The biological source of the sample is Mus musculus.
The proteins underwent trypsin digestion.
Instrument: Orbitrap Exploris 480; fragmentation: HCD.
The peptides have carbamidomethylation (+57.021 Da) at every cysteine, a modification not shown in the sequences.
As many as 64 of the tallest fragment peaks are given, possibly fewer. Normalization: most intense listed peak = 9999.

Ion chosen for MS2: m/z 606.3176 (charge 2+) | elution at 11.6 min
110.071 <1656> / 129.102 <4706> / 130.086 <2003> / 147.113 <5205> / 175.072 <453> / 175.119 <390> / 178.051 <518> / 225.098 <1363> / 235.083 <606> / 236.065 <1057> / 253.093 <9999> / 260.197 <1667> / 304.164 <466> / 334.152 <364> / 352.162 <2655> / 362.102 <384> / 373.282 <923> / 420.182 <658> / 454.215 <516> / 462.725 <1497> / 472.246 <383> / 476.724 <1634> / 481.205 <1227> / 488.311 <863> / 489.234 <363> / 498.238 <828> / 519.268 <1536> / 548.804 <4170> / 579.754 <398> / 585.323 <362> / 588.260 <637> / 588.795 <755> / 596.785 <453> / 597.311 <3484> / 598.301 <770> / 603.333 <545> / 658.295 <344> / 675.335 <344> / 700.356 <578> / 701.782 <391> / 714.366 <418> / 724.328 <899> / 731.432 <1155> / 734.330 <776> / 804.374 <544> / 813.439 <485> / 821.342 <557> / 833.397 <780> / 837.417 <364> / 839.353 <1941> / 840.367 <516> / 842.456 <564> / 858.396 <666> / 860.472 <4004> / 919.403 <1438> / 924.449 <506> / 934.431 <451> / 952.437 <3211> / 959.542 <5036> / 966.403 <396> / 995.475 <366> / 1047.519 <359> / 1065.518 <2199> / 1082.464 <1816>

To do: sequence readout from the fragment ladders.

The precursor is at m/z 606.3176, its charge is 2+, and its neutral mass is 1210.621 Da.

The y series is read from the C-terminus and starts from water plus a proton (19.018):
y1 147.113: +128.095 = K
y2 260.197: +113.084 = L/I
y3 373.282: +113.085 = L/I
y4 488.311: +115.029 = D
y5 603.333: +115.022 = D
y6 731.432: +128.099 = K
y7 860.472: +129.040 = E
y8 959.542: +99.070 = V
Step from the last y ion to MH+: 252.09 = maybe D + H; order not shown

From the N-terminus, the b series, with one proton (1.007) as its origin:
b2 253.093: +252.086 = maybe D + H; order not shown
b3 352.162: +99.069 = V
b4 481.205: +129.043 = E
b6 724.328: +243.123 = maybe D + K, or R + S; order not shown
b7 839.353: +115.025 = D
b8 952.437: +113.084 = L/I
b9 1065.518: +113.081 = L/I
From the final b ion to the full peptide (MH+, water subtracted): 128.10 = K

Combined: (252.086 Da)VEKDDLLK. These steps give only the mass of each gap. L is written for L/I.

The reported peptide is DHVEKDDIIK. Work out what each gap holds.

252.086: DH, 252.086 by calculation
The peptide's calculated mass is 1210.619 Da.

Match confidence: 0.99
Explained peaks:
| m/z | ion |
|---|---|
| 110.071 | imm(H) |
| 129.102 | y1-18 |
| 130.086 | y1-17 |
| 147.113 | y1 |
| 225.098 | a2 |
| 235.083 | b2-18 |
| 253.093 | b2 |
| 260.197 | y2 |
| 334.152 | b3-18 |
| 352.162 | b3 |
| 373.282 | y3 |
| 420.182 | b7(2+) |
| 476.724 | b8(2+) |
| 481.205 | b4 |
| 488.311 | y4 |
| 548.804 | y9(2+) |
| 585.323 | y5-18 |
| 597.311 | precursor-18(2+) |
| 603.333 | y5 |
| 724.328 | b6 |
| 731.432 | y6 |
| 821.342 | b7-18 |
| 839.353 | b7 |
| 842.456 | y7-18 |
| 860.472 | y7 |
| 924.449 | a8 |
| 934.431 | b8-18 |
| 952.437 | b8 |
| 959.542 | y8 |
| 1047.519 | b9-18 |
| 1065.518 | b9 |
Another precursor seems to contribute: KYDEELEER/2 at m/z 605.78, with y1 175.119, y2 304.164, y5 675.335, y6 804.374, y7 919.403, y8 1082.464